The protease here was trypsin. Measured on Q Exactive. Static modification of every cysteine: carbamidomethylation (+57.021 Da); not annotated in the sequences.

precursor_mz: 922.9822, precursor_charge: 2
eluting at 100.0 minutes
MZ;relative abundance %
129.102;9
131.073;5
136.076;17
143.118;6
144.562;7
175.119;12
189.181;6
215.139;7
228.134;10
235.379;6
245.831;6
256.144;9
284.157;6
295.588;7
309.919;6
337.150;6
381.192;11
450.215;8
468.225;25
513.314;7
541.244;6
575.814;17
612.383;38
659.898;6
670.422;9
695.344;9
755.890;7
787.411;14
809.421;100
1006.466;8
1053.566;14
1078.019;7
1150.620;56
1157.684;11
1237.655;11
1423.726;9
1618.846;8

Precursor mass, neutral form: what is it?
By the relation M = (m/z − 1.00728) × 2, M is 1843.950 Da.

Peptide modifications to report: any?
None.

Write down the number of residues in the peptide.
It has 17 residues.

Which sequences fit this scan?
1. VQPPWSPPAGTDVPQLR 0.99

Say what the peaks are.
y1+ at 175.119, b2+ at 228.134, int. PPW at 381.192, int. PPWS at 468.225, y4+ at 513.314, y11++ at 575.814, y5+ at 612.383, b6+ at 695.344, y15++ at 809.421, y10+ at 1053.566, y11+ at 1150.620, y12+ at 1237.655, y13+ at 1423.726

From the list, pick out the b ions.
b2 and b6.

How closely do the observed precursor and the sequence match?
The theoretical value, m/z 922.9863, yields a relative error of -4.5 ppm.

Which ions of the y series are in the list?
y1, y4, y5, y10, y11, y12, y13 and y15.

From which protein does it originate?
Cysteine--tRNA ligase, cytoplasmic (cars1, A0A8C4EUS7), residues 103 to 119.